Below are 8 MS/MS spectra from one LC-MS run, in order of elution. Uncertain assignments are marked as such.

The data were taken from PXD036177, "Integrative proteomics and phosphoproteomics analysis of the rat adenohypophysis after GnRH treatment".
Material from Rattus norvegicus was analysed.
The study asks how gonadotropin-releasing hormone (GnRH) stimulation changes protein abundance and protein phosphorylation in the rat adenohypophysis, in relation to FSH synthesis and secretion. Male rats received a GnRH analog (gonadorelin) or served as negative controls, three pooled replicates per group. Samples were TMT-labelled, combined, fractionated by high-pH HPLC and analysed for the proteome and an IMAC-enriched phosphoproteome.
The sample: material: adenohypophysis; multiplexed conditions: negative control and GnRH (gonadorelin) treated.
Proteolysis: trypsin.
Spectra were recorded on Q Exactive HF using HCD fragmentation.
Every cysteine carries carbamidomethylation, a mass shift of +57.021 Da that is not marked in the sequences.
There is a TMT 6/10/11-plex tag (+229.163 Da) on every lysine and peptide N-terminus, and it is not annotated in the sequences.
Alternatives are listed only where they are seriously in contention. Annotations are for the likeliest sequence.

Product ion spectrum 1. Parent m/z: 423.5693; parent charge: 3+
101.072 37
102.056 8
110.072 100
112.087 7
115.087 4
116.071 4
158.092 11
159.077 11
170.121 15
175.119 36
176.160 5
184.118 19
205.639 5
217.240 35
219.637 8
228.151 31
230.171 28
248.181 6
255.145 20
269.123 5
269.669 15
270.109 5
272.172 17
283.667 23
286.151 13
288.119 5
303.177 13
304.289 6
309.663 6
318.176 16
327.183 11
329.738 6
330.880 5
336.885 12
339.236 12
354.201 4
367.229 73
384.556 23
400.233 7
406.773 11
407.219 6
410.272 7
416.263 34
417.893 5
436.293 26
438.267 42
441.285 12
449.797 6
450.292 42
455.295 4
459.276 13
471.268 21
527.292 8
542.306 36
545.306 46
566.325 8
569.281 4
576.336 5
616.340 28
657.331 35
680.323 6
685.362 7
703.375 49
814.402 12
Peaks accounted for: 175.119 -> y1 +R | 303.177 -> y2 +Q | 416.263 -> y3 +L | 545.306 -> y4 +E | 616.340 -> y5 +A | 703.375 -> y6 +S | 367.229 -> b1 +H | 184.118 -> b1++ | 438.267 -> b2 +A | 219.637 -> b2++ | 566.325 -> b3 +Q | 283.667 -> b3++ | 327.183 -> b4++ +S | 158.092 -> y1-NH3 | 286.151 -> y2-NH3 | 527.292 -> y4-H2O | 685.362 -> y6-H2O | 814.402 -> y7-NH3 | 407.219 -> y7-H2O++ | 318.176 -> b4-H2O++ | 339.236 -> a1 | 410.272 -> a2 | 417.893 -> parent-NH3+++ | 159.077 -> internal SA | 270.109 -> internal SAE-H2O | 288.119 -> internal SAE | 101.072 -> imm(Q) | 102.056 -> imm(E) | 110.072 -> imm(H) | 112.087 -> imm(R-NH3) | 230.171 -> tag ion
Possible peptides:
- HAQSAELQR - 0.99
PTMs: only the fixed ones; Elemental formula: C50[13C]4H90N17[15N]O17; Mass error: +2.0 ppm; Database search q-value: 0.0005; Measured neutral mass: 1267.686 Da

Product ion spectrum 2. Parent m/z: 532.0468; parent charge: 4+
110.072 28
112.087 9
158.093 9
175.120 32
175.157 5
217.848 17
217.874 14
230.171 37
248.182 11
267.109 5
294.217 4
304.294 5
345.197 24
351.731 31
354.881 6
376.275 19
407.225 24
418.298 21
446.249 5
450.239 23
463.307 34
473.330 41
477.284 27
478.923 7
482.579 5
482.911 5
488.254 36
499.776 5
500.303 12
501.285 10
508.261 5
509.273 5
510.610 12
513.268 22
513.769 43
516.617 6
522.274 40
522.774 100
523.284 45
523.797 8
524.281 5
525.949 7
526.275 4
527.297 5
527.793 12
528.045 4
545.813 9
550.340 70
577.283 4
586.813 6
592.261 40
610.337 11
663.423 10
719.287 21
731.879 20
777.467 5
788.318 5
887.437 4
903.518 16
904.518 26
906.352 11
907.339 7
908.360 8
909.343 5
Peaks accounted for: 376.275 -> y1 +K | 463.307 -> y2 +S | 550.340 -> y3 +S | 663.423 -> y4 +I | 777.467 -> y5 +N | 586.813 -> y8++ +HEE | 294.217 -> b1++ +K | 351.731 -> b2++ +N(+0.98) | 477.284 -> b4++ +NH | 545.813 -> b5++ +H | 610.337 -> b6++ +E | 407.225 -> b6+++ | 450.239 -> b7+++ +E | 731.879 -> b8++ +N | 488.254 -> b8+++ | 525.949 -> b9+++ +I | 509.273 -> y7-H2O++ | 527.793 -> parent-NH3++++ | 110.072 -> imm(H) | 230.171 -> tag ion | 528.045 -> parent-NH3++++ 13C
Possible peptides:
- KN(+0.98)NHHEENISSK - 0.90
- KNN(+0.98)HHEENISSK - 0.10
The site of the modification is ambiguous.
PTMs: deamidation on N2; Elemental formula: C82[13C]12H152N23[15N]3O29; Mass error: +2.3 ppm; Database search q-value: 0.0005; Measured neutral mass: 2124.158 Da

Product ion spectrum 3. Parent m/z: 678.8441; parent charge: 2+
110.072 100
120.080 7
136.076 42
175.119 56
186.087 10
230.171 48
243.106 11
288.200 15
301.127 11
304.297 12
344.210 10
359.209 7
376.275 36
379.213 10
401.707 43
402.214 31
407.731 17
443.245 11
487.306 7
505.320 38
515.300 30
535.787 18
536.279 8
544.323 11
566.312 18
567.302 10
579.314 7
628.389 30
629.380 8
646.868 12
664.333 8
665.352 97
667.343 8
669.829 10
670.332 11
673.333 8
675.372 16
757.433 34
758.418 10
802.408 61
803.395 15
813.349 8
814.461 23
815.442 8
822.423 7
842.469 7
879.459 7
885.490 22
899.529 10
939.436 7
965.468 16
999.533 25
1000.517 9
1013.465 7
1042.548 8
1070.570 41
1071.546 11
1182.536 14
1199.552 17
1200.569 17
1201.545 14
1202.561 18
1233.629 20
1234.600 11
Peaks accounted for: 175.119 -> y1 +R | 813.349 -> y7 | 1013.465 -> y9 +SL | 344.210 -> b1 +N | 544.323 -> b3 +SL | 675.372 -> b4 +M | 822.423 -> b5 +F | 879.459 -> b6 +G | 1182.536 -> b9 +TSD | 669.829 -> parent-H2O++ | 670.332 -> parent-NH3++ | 120.080 -> imm(F) | 230.171 -> tag ion
Possible peptides:
- NSLMFGTSDR - 0.70
Measured neutral mass: 1355.674 Da

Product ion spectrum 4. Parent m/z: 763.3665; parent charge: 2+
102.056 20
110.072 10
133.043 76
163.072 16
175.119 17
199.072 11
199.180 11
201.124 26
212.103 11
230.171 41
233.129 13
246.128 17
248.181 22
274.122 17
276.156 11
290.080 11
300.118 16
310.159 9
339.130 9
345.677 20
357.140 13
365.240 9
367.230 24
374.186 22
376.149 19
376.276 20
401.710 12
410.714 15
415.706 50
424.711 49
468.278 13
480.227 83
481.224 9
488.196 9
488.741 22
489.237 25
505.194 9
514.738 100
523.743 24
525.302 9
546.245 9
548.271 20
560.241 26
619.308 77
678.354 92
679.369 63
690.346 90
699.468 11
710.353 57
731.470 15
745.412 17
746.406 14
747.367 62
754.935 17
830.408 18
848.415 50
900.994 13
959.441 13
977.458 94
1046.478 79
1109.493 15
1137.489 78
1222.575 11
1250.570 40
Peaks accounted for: 163.072 -> y2 +SG | 276.156 -> y3 +I | 548.271 -> b3 +SCA | 619.308 -> b4 +A | 690.346 -> b5 +A | 747.367 -> b6 +G | 848.415 -> b7 +T | 977.458 -> b8 +E | 1137.489 -> b9 +C | 1250.570 -> b10 +L | 830.408 -> b7-H2O | 959.441 -> b8-H2O | 1109.493 -> a9 | 1222.575 -> a10 | 102.056 -> imm(E) | 133.043 -> imm(C(cam)) | 230.171 -> tag ion
Possible peptides:
- SCAAAGTECLISG - 0.99
PTMs: only the fixed ones; Elemental formula: C58[13C]4H105N16[15N]O23S2; Mass error: +4.5 ppm; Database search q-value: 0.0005; Measured neutral mass: 1524.718 Da

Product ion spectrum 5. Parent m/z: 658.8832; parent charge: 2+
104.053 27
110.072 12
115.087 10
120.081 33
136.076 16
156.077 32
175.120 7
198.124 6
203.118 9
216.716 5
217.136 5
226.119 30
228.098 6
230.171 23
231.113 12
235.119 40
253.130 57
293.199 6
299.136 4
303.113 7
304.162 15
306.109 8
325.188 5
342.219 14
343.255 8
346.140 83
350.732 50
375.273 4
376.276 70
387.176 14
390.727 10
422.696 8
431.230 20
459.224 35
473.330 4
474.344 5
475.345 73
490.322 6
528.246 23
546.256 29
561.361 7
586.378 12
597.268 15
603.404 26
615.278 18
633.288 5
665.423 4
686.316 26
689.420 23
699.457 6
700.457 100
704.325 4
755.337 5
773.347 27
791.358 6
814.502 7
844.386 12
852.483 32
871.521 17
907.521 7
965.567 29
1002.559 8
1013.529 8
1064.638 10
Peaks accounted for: 156.077 -> y1 +H | 253.130 -> y2 +P | 343.255 -> b1 +I | 490.322 -> b2 +F | 561.361 -> b3 +A | 689.420 -> b4 +Q | 852.483 -> b5 +Y | 965.567 -> b6 +L | 1064.638 -> b7 +V | 235.119 -> y2-H2O | 110.072 -> imm(H) | 120.081 -> imm(F) | 136.076 -> imm(Y) | 230.171 -> tag ion
Possible peptides:
- IFAQYLVPH - 0.99
PTMs: only the fixed ones; Elemental formula: C62[13C]4H98N13[15N]O14; Mass error: +2.0 ppm; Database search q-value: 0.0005; Measured neutral mass: 1315.752 Da

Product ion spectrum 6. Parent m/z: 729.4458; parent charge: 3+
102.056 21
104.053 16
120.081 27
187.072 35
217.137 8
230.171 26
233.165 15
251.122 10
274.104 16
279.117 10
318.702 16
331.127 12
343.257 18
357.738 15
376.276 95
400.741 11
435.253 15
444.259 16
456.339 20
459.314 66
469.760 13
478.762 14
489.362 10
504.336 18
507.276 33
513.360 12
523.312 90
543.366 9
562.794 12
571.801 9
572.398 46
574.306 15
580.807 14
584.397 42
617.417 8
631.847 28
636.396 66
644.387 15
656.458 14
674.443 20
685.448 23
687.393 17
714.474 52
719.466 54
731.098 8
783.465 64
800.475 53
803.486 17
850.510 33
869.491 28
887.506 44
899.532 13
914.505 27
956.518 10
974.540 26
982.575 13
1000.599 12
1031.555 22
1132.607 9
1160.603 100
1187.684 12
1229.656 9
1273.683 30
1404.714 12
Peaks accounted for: 376.276 -> y1 +K | 523.312 -> y2 +M(+15.99) | 783.465 -> y4 +LF | 914.505 -> y5 +M | 543.366 -> b3 +VLT | 459.314 -> y2-CH4SO | 719.466 -> y4-CH4SO | 850.510 -> y5-CH4SO | 104.053 -> imm(M) | 120.081 -> imm(F) | 230.171 -> tag ion
Possible peptides:
- VLTNKASVMLFM(+15.99)K isolated at M+1 - 0.30
Measured neutral mass: 2185.316 Da (M+1 peak)

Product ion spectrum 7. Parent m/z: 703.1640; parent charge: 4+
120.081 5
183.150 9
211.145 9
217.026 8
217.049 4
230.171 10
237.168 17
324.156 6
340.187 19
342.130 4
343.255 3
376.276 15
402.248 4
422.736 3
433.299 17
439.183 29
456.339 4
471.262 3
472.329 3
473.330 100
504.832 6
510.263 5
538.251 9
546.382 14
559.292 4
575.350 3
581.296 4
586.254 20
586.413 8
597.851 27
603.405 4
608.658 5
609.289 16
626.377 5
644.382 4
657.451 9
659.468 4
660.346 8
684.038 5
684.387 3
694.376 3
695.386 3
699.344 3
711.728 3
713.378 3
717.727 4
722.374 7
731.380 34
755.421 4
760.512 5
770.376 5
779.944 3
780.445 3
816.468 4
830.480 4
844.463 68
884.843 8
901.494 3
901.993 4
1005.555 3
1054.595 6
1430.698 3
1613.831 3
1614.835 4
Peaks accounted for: -
Possible peptides: unassigned
Measured neutral mass: 2808.627 Da

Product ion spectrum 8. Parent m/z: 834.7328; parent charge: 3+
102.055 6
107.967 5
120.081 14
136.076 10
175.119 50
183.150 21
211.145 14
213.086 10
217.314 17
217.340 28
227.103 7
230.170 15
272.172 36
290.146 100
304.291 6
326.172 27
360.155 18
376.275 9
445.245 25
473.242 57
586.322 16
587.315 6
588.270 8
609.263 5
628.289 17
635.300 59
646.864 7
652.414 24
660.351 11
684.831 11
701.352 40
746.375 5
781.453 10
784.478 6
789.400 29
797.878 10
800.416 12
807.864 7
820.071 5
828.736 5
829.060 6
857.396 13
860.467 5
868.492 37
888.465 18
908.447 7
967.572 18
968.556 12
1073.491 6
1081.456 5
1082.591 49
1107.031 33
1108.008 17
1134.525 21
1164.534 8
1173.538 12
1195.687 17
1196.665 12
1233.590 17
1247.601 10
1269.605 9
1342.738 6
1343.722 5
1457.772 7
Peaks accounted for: 175.119 -> y1 +R | 290.146 -> y2 +D | 609.263 -> y5 +FGD | 1134.525 -> y9 | 1233.590 -> y10 +V | 807.864 -> y13++ +PFD(+21.98) | 857.396 -> y14++ +V | 660.351 -> b4 | 789.400 -> b5 +E | 888.465 -> b6 +V | 1269.605 -> b9 +PFD(+21.98) | 860.467 -> a6 | 828.736 -> parent-H2O+++ | 829.060 -> parent-NH3+++ | 326.172 -> internal EVP | 473.242 -> internal EVPF | 102.055 -> imm(E) | 120.081 -> imm(F) | 230.170 -> tag ion
Possible peptides:
- TSNQEVPFDVPELWFGDDR with a sodium ion in place of a proton (+21.982 Da) (unlocalised) - 0.40
Measured neutral mass: 2501.177 Da